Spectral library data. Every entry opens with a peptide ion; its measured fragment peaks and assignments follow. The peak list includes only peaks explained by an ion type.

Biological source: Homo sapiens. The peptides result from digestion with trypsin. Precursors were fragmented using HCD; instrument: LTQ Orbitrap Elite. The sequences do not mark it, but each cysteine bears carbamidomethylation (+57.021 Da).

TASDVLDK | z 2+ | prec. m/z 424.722
129.102,21 y1-H2O
145.097,100 a2
147.112,17 y1
173.092,32 b2
262.139,29 y2
302.132,28 int. SDV
375.221,28 y3
474.292,22 y4
676.346,46 y6
747.388,16 y7
Assignment confidence: 99%